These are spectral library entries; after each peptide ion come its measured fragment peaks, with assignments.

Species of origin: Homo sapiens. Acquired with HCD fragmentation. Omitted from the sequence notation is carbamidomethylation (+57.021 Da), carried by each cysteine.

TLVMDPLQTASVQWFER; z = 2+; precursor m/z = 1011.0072
Mz 120.081 Int 6 imm. F
Mz 129.102 Int 5
Mz 136.075 Int 4
Mz 147.113 Int 4
Mz 175.119 Int 13 y1
Mz 183.149 Int 12 int PL-CO
Mz 187.144 Int 49 a2
Mz 199.180 Int 5
Mz 203.121 Int 5 int VM-CO
Mz 211.144 Int 8 int PL
Mz 213.087 Int 5 int DP
Mz 215.138 Int 84 b2
Mz 226.117 Int 4
Mz 227.175 Int 4
Mz 231.115 Int 5 int VM
Mz 247.074 Int 4 int MD
Mz 269.185 Int 6
Mz 284.196 Int 5
Mz 294.180 Int 5
Mz 296.196 Int 4 b3-H2O
Mz 304.160 Int 5 y2
Mz 314.207 Int 38 b3
Mz 326.170 Int 5 int DPL
Mz 339.202 Int 17 int PLQ
Mz 346.142 Int 22 int VMD
Mz 415.187 Int 4
Mz 422.241 Int 5
Mz 428.314 Int 5
Mz 440.251 Int 5 int PLQT
Mz 443.196 Int 4 int VMDP
Mz 446.325 Int 15
Mz 451.228 Int 12 y3
Mz 454.225 Int 4 int DPLQ
Mz 459.223 Int 3 int LVMD
Mz 519.292 Int 25
Mz 542.262 Int 4 b5-H2O
Mz 560.274 Int 8 b5
Mz 585.273 Int 4
Mz 613.387 Int 19
Mz 617.305 Int 4 y10-H2O²⁺
Mz 637.306 Int 16 y4
Mz 722.377 Int 4 y12-H2O²⁺
Mz 722.869 Int 6 y12-NH3²⁺
Mz 731.377 Int 9 y12²⁺
Mz 765.366 Int 22 y5
Mz 864.434 Int 10 y6
Mz 951.466 Int 31 y7
Mz 1020.543 Int 4
Mz 1022.503 Int 37 y8
Mz 1105.544 Int 4 y9-H2O
Mz 1123.551 Int 60 y9
Mz 1208.595 Int 6
Mz 1210.571 Int 4
Mz 1233.605 Int 4 y10-H2O
Mz 1234.587 Int 11 y10-NH3
Mz 1251.607 Int 32 y10
Mz 1279.633 Int 6
Mz 1280.630 Int 6
Mz 1364.698 Int 9 y11
Mz 1443.739 Int 4 y12-H2O
Mz 1444.727 Int 8 y12-NH3
Mz 1461.745 Int 100 y12
Mz 1576.772 Int 25 y13
Mz 1707.811 Int 14 y14
Probability: 0.99

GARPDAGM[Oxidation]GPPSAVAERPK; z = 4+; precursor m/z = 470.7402
Mz 110.071 Int 4
Mz 127.086 Int 21 int GP-CO
Mz 129.102 Int 13 y1-H2O
Mz 136.075 Int 9
Mz 155.081 Int 16 int GP
Mz 175.118 Int 9
Mz 185.092 Int 4 int PS
Mz 213.086 Int 6 int PD
Mz 244.164 Int 9 y2
Mz 264.134 Int 4
Mz 270.647 Int 8
Mz 285.165 Int 9 b3
Mz 285.676 Int 22
Mz 300.675 Int 9 y5²⁺
Mz 313.157 Int 18 b7²⁺
Mz 340.675 Int 4
Mz 350.209 Int 8 y6²⁺
Mz 351.200 Int 12 y10³⁺
Mz 354.674 Int 7
Mz 383.185 Int 10
Mz 386.673 Int 21 b8²⁺
Mz 392.192 Int 4
Mz 397.885 Int 8
Mz 400.265 Int 8 y3
Mz 401.212 Int 7
Mz 410.203 Int 6
Mz 415.184 Int 9 b9²⁺
Mz 417.715 Int 6
Mz 429.242 Int 7 y8²⁺
Mz 431.575 Int 6
Mz 431.709 Int 7
Mz 454.994 Int 13
Mz 456.254 Int 8 int VAER
Mz 461.739 Int 7
Mz 462.247 Int 9
Mz 477.770 Int 40 y9²⁺
Mz 497.245 Int 40 b5
Mz 509.255 Int 7
Mz 514.744 Int 8
Mz 515.253 Int 9
Mz 523.754 Int 10
Mz 526.298 Int 48 y10²⁺
Mz 529.309 Int 27 y4
Mz 550.267 Int 13 b6-H2O
Mz 554.808 Int 50 y11²⁺
Mz 559.270 Int 16
Mz 568.282 Int 24 b6
Mz 597.309 Int 7 a7
Mz 600.345 Int 93 y5
Mz 607.297 Int 4 b7-H2O
Mz 614.347 Int 12
Mz 625.303 Int 100 b7
Mz 628.327 Int 4 y12²⁺
Mz 628.826 Int 7
Mz 684.336 Int 7
Mz 698.353 Int 10
Mz 699.414 Int 27 y6
Mz 723.366 Int 6
Mz 765.358 Int 7 b9-CH4SO
Mz 770.454 Int 21 y7
Mz 772.338 Int 8 b8
Mz 829.357 Int 18 b9
Mz 857.482 Int 21 y8
Mz 954.533 Int 57 y9
Probability: 0.99